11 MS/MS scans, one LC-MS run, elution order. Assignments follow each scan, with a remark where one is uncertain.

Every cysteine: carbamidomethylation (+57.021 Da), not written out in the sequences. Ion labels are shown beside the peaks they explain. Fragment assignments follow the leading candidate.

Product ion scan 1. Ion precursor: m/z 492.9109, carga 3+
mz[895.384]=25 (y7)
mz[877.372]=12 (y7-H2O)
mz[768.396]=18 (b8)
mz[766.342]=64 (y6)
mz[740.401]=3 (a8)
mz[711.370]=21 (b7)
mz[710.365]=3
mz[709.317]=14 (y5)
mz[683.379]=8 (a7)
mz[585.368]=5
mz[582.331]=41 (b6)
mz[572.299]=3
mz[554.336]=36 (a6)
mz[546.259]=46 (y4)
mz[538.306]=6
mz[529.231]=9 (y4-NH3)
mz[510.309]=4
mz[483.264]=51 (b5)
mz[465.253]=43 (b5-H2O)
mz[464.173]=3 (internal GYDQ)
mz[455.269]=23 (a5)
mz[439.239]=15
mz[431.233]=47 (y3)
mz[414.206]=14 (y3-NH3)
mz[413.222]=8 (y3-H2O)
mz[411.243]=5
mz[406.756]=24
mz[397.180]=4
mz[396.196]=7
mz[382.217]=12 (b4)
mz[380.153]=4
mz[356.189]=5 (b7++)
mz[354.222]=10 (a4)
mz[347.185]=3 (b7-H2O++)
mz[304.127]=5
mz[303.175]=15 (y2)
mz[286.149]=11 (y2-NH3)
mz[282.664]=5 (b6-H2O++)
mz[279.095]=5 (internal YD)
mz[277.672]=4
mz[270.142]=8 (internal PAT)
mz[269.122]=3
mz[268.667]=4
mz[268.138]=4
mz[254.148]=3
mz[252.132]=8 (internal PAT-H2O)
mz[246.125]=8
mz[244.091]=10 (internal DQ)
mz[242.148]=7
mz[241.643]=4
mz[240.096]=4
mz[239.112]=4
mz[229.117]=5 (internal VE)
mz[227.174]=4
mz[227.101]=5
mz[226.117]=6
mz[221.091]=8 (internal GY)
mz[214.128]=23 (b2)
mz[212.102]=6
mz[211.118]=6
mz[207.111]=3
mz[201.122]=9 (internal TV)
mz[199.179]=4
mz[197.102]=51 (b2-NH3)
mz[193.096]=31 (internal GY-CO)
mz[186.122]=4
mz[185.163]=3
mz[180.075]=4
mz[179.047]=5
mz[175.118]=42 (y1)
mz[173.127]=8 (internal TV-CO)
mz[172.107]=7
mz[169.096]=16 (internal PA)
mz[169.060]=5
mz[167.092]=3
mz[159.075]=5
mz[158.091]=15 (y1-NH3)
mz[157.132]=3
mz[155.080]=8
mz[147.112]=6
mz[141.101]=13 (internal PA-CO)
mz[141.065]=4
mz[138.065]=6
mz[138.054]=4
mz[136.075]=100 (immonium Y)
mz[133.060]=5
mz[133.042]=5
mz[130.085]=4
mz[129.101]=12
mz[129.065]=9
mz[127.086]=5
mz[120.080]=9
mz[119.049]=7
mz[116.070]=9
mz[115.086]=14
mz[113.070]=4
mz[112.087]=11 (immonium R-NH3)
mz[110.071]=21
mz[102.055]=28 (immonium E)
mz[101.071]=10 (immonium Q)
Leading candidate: GRPATVEGYDQQR
P(correct): 99%
Elemental formula: C61H97N21O22; Calculated mass: 1475.7117 Da

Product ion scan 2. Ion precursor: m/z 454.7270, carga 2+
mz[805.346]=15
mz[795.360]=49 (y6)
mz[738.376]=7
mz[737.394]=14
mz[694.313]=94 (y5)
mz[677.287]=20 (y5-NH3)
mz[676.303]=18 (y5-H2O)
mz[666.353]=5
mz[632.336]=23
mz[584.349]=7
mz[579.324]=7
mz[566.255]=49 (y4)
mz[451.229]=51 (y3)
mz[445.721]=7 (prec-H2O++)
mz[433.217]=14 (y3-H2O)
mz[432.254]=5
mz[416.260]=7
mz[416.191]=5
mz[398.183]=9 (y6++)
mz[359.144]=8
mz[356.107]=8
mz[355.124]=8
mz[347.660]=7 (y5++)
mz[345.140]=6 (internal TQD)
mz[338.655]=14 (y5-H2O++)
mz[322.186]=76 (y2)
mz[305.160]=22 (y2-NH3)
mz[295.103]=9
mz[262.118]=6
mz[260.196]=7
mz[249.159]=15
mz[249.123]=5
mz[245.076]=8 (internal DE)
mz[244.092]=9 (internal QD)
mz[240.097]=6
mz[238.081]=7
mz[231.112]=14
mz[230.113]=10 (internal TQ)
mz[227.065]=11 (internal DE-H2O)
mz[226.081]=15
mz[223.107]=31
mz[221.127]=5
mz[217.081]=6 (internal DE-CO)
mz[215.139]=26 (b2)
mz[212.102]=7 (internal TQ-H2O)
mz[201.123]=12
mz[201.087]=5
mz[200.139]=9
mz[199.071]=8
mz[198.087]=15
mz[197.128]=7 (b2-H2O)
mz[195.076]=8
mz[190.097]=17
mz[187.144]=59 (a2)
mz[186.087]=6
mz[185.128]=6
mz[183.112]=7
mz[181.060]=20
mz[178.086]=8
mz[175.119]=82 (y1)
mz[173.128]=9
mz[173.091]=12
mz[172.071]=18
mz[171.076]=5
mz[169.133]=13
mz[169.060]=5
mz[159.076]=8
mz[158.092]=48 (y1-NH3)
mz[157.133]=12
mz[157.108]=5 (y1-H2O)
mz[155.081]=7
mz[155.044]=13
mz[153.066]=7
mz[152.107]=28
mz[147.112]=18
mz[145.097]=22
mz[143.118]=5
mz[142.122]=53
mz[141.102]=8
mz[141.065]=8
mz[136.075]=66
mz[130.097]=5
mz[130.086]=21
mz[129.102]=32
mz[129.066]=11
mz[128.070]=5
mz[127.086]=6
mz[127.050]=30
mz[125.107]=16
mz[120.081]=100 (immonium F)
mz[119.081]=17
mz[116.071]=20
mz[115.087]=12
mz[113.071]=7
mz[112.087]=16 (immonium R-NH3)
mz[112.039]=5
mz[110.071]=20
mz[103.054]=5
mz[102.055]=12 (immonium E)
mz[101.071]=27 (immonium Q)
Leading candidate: LTQDEFR
P(correct): 99%
Elemental formula: C39H61N11O14; Calculated mass: 907.4399 Da

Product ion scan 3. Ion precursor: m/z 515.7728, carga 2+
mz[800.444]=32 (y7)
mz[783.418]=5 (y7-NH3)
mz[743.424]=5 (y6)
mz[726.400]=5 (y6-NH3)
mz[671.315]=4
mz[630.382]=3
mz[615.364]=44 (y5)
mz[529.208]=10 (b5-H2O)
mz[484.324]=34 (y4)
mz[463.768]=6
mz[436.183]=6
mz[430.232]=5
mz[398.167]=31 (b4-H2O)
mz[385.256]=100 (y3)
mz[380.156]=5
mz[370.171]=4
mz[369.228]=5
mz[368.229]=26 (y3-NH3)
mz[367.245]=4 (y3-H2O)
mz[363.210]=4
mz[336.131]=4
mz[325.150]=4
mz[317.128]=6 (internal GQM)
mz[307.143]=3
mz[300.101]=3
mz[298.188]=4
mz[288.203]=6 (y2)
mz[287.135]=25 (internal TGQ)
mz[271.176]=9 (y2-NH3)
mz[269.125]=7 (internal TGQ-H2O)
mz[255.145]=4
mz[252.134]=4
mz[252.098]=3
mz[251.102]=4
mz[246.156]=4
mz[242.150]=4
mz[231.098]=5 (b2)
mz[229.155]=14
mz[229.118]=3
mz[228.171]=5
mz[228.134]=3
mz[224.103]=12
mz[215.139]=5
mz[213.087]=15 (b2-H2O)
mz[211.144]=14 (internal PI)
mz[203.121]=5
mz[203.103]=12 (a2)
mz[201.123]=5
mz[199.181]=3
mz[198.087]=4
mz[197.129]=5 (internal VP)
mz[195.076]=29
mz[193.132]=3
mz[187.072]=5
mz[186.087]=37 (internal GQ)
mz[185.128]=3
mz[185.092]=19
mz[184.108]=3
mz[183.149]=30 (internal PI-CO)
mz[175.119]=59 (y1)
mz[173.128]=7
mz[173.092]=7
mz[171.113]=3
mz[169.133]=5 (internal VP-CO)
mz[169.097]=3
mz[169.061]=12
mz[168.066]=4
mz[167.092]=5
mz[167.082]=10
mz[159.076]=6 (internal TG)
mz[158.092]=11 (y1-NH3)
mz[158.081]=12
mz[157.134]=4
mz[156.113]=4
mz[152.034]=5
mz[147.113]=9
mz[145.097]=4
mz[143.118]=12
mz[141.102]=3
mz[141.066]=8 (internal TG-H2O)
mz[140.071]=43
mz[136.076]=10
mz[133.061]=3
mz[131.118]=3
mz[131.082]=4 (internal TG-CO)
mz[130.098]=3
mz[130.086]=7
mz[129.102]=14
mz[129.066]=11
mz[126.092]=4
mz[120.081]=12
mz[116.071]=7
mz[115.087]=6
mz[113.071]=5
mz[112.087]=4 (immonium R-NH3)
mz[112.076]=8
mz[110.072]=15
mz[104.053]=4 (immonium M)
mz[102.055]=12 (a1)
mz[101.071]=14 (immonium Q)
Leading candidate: ETGQMVPIR
P(correct): 99%
Elemental formula: C43H75N13O14S; Calculated mass: 1029.5277 Da

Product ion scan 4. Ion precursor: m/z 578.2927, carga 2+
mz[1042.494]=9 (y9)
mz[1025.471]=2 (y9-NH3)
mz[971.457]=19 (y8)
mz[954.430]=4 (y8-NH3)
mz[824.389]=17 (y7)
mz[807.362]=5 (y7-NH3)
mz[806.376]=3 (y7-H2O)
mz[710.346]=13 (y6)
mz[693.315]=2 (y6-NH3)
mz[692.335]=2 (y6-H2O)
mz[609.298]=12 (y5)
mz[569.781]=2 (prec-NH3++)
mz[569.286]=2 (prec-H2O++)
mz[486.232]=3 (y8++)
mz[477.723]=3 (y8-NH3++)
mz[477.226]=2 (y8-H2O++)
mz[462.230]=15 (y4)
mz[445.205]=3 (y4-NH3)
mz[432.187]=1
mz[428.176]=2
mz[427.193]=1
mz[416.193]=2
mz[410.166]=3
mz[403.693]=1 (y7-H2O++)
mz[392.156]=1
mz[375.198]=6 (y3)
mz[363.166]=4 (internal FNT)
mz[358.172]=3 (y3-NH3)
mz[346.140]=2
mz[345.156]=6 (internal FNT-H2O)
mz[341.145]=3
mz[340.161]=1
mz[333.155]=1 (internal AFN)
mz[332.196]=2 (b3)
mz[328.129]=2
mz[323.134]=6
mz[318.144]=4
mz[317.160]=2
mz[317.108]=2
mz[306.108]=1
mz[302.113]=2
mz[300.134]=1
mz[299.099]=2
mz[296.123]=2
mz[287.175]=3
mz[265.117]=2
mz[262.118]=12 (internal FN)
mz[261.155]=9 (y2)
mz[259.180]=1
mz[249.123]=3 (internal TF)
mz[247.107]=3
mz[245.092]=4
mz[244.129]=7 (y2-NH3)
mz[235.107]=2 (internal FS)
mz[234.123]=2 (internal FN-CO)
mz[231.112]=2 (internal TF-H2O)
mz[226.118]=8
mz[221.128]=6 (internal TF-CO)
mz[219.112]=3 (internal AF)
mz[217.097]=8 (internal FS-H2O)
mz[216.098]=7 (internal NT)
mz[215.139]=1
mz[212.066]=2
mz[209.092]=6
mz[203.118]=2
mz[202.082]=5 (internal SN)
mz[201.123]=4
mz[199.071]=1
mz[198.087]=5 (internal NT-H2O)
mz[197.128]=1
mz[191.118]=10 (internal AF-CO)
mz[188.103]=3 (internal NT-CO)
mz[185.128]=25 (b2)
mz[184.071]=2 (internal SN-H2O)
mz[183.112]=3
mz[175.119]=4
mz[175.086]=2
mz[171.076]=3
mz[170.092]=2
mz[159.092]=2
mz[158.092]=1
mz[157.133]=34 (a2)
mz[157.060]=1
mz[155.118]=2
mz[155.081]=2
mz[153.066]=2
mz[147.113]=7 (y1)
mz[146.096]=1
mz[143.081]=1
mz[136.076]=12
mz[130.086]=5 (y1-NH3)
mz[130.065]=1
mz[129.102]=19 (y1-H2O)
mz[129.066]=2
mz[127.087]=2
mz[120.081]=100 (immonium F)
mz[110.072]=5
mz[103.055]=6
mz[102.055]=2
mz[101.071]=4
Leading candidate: IAFNTFSNNK
P(correct): 99%
Elemental formula: C52H78N14O16; Calculated mass: 1154.5720 Da

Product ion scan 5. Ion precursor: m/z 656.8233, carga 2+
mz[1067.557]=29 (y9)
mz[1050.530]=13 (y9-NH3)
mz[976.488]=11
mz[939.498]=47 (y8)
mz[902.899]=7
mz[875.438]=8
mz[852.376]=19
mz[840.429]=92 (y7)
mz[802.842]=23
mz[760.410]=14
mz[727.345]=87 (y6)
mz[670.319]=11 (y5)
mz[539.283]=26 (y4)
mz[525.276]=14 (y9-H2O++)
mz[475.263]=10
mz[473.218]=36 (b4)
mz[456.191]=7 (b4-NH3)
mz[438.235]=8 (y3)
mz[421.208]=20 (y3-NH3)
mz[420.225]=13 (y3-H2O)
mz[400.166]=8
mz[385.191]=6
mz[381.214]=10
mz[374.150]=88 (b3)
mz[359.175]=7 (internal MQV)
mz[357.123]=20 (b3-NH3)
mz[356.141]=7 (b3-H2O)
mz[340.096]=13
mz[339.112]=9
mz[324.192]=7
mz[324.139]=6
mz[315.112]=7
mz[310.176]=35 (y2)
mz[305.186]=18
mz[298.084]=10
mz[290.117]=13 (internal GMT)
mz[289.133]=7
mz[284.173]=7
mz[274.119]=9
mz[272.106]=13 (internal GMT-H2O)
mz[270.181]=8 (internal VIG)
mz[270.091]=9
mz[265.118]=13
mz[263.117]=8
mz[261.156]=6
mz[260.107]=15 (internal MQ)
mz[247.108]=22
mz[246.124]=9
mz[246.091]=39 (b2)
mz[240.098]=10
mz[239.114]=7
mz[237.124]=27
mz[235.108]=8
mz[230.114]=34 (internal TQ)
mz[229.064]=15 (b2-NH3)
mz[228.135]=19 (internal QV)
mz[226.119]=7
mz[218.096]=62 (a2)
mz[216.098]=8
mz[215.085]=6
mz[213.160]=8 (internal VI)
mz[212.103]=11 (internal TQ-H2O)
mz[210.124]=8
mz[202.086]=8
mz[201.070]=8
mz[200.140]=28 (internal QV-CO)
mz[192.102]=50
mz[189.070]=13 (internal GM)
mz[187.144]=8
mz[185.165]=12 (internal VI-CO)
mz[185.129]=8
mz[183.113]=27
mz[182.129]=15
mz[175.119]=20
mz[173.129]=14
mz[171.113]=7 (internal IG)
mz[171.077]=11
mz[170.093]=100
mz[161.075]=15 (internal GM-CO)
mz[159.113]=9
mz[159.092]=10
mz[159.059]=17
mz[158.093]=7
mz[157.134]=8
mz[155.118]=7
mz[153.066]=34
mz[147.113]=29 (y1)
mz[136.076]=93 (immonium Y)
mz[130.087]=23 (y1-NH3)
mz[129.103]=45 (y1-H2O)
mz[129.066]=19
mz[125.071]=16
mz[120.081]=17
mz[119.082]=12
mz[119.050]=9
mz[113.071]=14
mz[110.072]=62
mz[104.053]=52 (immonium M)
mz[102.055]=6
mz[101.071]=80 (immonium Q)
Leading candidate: NMQVIGMTQYK
P(correct): 99%
Elemental formula: C56H93N15O17S2; Calculated mass: 1311.6315 Da
Another precursor seems to contribute: YTVSEDCHTDWVSNVR (3+, m/z 656.62): y1 175.119, b2 265.118, y4 475.263, y6 760.410, y7 875.438, y8 976.488

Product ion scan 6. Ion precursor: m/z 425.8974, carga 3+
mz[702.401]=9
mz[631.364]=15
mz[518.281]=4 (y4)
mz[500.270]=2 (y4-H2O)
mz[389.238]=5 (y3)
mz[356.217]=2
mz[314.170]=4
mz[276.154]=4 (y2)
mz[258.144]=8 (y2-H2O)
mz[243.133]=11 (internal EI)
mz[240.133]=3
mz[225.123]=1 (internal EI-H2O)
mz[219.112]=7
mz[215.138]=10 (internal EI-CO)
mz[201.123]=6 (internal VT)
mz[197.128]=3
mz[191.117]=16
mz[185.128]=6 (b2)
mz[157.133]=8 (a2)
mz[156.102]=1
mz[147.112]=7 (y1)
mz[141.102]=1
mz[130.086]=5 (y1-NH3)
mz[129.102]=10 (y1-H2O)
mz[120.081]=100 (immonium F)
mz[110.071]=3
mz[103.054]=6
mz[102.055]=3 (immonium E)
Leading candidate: LAPEFVTEIEK
P(correct): 80%

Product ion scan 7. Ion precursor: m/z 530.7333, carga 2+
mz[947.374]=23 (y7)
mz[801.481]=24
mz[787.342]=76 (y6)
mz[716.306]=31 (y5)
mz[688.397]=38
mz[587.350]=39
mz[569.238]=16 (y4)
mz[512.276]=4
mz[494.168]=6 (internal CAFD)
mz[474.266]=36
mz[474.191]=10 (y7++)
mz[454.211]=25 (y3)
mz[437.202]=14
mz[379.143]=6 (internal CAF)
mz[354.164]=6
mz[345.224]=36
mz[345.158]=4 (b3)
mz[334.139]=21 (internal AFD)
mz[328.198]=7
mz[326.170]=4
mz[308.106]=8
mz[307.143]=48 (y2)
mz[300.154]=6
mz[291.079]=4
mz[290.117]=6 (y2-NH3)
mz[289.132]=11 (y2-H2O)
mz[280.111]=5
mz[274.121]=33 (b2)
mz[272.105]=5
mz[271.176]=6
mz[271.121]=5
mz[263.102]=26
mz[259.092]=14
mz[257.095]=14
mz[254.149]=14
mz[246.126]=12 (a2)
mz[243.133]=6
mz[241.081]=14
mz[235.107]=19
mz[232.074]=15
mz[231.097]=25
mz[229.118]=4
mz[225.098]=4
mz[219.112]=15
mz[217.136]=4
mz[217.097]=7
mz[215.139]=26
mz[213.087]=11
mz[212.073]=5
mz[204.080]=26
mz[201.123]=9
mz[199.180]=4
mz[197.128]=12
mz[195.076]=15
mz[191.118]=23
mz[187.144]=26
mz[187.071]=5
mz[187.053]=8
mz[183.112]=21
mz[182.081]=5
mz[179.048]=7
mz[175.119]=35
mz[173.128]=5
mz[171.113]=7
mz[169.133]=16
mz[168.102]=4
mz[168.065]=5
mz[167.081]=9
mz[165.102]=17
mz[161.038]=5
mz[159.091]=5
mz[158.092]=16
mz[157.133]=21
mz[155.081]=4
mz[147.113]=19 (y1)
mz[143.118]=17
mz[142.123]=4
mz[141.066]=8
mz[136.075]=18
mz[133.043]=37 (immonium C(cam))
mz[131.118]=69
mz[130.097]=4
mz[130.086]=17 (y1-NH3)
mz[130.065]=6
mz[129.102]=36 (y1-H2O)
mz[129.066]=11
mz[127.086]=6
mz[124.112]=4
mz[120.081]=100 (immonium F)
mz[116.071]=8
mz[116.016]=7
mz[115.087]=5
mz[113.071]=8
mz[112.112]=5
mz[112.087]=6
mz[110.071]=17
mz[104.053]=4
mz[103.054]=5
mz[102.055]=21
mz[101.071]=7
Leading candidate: LCAFDFCK
P(correct): 99%
Elemental formula: C47H69N11O13S2; Calculated mass: 1059.4518 Da
Another precursor seems to contribute: EELTLEGIR (2+, m/z 530.29): y1 175.119, b2 259.092, y3 345.224, y4 474.266, y5 587.350, y6 688.397, y7 801.481

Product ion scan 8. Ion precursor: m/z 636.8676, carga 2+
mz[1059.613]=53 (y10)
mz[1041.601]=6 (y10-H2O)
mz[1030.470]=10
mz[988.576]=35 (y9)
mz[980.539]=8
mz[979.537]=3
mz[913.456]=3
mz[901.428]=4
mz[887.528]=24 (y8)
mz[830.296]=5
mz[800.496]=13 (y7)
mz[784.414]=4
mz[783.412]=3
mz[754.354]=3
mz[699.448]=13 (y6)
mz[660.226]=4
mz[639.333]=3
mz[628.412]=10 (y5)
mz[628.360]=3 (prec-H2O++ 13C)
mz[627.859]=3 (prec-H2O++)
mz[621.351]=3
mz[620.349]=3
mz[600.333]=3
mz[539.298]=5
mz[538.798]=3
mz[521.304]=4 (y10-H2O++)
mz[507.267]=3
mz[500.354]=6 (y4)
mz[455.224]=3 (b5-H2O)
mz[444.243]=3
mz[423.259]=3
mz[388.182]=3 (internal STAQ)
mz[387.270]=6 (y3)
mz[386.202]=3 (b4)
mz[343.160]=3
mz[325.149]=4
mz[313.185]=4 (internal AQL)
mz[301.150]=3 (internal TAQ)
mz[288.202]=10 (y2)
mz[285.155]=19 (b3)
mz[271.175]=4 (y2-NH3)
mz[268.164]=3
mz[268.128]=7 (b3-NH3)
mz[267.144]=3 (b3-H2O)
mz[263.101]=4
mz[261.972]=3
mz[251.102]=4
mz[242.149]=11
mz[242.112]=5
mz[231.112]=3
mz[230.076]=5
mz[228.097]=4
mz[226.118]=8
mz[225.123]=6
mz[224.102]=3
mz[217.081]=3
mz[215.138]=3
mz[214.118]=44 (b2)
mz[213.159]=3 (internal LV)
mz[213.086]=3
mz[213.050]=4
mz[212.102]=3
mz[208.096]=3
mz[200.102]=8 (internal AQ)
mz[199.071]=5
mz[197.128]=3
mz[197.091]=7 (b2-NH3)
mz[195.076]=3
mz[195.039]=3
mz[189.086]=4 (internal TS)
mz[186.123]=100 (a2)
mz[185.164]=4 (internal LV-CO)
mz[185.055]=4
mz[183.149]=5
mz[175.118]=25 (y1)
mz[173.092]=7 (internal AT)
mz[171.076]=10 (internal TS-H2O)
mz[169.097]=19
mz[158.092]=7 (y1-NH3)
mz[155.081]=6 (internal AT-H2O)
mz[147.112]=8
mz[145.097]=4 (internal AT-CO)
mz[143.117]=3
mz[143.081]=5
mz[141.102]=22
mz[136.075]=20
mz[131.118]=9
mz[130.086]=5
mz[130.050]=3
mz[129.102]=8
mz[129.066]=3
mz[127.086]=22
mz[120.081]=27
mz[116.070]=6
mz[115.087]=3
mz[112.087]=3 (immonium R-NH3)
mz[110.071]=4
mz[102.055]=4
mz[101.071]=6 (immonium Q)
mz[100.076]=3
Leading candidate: NVATSTAQLVLR
P(correct): 99%
Elemental formula: C54H97N17O18; Calculated mass: 1271.7197 Da
Another precursor seems to contribute: IQEFDTDYLK (2+, m/z 636.31): y1 147.112, b2 242.149, y3 423.259, y5 639.333, y6 754.354, y7 901.428, y8 1030.470

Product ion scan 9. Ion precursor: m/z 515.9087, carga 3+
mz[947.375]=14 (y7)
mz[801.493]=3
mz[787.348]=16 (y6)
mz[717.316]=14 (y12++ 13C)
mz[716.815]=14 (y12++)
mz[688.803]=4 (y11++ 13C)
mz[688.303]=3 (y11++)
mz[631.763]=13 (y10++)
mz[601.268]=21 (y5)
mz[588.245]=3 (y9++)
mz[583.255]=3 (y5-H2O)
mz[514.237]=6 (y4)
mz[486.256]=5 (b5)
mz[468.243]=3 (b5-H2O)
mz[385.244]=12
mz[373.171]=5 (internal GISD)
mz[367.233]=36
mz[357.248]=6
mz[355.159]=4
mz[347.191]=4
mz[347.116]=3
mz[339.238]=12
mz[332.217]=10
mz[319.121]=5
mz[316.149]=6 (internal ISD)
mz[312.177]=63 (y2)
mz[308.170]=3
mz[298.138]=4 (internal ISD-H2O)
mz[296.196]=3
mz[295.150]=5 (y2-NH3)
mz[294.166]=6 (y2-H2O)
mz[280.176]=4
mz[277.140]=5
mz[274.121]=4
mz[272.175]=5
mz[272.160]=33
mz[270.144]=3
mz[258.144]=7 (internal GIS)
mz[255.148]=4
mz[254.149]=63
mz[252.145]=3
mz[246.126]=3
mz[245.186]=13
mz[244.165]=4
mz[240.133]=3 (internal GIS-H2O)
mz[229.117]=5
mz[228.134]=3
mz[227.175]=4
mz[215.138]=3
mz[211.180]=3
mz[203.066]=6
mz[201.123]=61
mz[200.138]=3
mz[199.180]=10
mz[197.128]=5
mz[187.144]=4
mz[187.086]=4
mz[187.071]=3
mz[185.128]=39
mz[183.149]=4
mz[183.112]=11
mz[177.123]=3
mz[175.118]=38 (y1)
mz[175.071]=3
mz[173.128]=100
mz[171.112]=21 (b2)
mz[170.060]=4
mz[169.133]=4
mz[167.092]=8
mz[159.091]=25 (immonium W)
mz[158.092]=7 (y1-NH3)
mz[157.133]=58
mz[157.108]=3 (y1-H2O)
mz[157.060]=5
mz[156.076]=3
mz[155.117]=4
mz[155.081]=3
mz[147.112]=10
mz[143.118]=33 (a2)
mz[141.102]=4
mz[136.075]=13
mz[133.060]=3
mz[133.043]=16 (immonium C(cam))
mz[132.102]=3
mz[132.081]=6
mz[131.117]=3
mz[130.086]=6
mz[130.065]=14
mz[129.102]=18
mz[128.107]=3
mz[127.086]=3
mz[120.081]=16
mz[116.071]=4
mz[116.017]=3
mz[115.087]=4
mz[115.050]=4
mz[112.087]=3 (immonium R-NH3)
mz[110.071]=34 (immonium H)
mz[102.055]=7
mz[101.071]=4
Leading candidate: LGISDICWSSDHR
P(correct): 99%
Elemental formula: C65H100N20O22S; Calculated mass: 1544.7042 Da

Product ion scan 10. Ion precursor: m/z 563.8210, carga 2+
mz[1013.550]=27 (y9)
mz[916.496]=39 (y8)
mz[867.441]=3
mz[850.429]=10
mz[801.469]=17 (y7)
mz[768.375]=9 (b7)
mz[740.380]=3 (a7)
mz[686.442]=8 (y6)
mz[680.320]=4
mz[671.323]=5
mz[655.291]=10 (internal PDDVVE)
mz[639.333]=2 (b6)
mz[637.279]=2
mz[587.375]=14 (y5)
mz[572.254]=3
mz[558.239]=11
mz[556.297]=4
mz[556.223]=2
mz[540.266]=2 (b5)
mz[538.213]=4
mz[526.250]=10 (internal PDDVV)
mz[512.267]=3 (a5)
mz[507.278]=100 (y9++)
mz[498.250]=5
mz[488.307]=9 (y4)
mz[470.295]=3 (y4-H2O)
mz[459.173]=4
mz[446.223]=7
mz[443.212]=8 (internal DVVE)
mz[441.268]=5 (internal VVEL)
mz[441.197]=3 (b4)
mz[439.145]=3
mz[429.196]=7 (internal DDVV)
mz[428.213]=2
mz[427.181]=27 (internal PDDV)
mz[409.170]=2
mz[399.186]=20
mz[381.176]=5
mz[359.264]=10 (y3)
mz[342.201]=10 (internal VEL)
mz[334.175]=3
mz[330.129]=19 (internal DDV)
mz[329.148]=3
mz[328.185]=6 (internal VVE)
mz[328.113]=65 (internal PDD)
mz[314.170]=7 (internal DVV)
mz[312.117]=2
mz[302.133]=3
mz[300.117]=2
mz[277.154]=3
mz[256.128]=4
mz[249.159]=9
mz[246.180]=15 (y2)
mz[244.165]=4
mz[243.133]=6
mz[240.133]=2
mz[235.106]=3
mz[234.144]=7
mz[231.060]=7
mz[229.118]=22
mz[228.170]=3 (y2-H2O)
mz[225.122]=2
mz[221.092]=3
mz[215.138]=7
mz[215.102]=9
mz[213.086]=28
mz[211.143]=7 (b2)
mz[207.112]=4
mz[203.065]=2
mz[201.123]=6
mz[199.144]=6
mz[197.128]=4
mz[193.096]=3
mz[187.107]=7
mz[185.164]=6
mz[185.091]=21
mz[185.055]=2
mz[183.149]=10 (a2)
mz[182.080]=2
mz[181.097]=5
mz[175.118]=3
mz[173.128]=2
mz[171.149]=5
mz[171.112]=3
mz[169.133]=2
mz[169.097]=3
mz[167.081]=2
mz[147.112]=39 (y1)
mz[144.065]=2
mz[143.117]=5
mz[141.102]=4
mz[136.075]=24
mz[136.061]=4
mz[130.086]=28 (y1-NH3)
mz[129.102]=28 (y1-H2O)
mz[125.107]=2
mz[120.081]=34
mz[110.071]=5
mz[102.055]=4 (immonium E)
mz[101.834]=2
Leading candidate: IPDDVVELVK
P(correct): 99%
Elemental formula: C51H87N11O17; Calculated mass: 1125.6281 Da

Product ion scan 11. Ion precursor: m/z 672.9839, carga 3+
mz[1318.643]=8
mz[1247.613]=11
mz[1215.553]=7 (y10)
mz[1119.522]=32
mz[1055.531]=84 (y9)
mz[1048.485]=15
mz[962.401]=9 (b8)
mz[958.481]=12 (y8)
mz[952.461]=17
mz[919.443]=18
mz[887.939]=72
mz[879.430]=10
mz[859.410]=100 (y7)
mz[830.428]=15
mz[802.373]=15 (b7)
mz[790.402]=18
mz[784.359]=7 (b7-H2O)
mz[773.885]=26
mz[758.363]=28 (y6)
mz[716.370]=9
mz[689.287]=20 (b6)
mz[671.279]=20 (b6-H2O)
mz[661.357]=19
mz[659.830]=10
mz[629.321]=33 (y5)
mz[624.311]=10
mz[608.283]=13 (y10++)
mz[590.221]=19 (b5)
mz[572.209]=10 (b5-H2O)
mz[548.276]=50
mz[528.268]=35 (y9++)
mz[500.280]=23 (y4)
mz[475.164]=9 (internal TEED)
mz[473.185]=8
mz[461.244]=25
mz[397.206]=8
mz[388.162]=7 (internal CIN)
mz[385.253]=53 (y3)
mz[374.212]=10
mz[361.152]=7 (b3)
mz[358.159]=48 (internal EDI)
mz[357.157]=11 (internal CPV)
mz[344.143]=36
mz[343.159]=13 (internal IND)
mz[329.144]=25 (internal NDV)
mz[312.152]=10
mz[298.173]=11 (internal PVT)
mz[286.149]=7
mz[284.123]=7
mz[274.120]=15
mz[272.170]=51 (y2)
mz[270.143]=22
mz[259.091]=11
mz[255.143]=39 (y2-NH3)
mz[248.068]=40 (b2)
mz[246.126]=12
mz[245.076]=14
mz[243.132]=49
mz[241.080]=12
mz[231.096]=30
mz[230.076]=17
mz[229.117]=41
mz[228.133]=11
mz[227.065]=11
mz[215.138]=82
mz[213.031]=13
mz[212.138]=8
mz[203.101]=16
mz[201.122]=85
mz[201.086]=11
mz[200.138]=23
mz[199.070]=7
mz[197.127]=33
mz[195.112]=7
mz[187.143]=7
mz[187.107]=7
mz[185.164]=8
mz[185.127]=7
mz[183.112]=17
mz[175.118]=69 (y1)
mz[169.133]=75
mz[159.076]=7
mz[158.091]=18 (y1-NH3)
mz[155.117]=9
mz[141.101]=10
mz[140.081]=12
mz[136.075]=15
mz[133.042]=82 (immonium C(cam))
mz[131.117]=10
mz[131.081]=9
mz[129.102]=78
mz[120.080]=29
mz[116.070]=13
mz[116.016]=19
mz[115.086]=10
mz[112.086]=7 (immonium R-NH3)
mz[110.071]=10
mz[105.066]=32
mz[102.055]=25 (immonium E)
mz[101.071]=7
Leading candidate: SCINDVLCPVTEEDIPR
P(correct): 99%
Elemental formula: C83H137N23O31S2; Calculated mass: 2015.9292 Da

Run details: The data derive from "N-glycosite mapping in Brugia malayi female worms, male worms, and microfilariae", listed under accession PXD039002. Species sampled: Brugia malayi. The study maps N-linked glycosylation sites across the proteome of the filarial parasite Brugia malayi at three host stages: adult female worms, adult male worms and microfilariae. Tryptic peptides were deglycosylated with PNGase F in 18O water, either without enrichment (total) or after Fbs1-GYR enrichment of N-glycopeptides. Each stage sample was a pooled lysate analysed in technical triplicate. Sample conditions: material: microfilariae; time: microfilariae; treatment: PNGase F deglycosylation in 18O water; extract: total tryptic peptides (no enrichment). Proteins were proteolysed with trypsin. The spectra come from Q Exactive, and fragmentation was by HCD.